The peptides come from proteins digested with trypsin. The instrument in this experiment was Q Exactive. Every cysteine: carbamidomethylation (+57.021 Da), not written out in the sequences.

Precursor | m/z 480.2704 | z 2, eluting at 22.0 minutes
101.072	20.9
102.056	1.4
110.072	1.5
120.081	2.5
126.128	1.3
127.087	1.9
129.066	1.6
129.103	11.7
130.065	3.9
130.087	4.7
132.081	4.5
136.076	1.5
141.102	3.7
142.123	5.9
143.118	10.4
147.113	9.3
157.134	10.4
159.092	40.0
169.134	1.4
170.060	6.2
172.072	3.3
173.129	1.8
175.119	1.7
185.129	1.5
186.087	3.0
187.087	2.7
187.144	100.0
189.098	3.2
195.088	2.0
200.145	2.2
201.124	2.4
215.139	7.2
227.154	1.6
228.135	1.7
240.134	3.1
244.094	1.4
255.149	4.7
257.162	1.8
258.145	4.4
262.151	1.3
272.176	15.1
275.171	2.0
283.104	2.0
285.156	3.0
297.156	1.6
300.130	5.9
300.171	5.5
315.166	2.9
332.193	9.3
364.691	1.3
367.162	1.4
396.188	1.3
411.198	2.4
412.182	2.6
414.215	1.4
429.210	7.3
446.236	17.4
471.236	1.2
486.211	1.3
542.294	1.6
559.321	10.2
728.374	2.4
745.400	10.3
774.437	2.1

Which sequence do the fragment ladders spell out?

With a charge of 2+, the precursor at m/z 480.2704 amounts to 958.526 Da as a neutral molecule.

y series read C-terminus first; origin at water plus a proton (19.018):
y1 147.113: +128.095 = K
y2 275.171: +128.058 = Q
y3 332.193: +57.022 = G
y4 446.236: +114.043 = N
y5 559.321: +113.085 = L/I
y6 745.400: +186.079 = W
From the final y ion to the full peptide (MH+): 214.13 = a gap that may be L/I + T (this step gives no order)

What the steps support is [214.13]WLNGQK; they leave the rest open. L is written for L/I.

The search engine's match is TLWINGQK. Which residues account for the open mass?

TL weighs 214.132, for the gap of 214.13.
The whole peptide comes to 958.524 Da, against 958.526 measured.

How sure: high
Peaks accounted for:
y1: 147.113
y2: 275.171
y3: 332.193
y4: 446.236
y5: 559.321
y6: 745.400
b2: 215.139
y1-18: 129.103
y1-17: 130.087
y2-18: 257.162
y2-17: 258.145
y3-17: 315.166
y4-17: 429.210
y5-17: 542.294
y6-17: 728.374
y6-17^2+: 364.691
a2: 187.144
internal-NG: 172.072
internal-GQ: 186.087
internal-IN: 228.135
internal-LW-28: 272.176
internal-ING: 285.156
internal-NGQ: 300.130
internal-LW: 300.171
internal-WIN: 414.215
internal-WING: 471.236
Imm-Q: 101.072
Imm-W: 159.092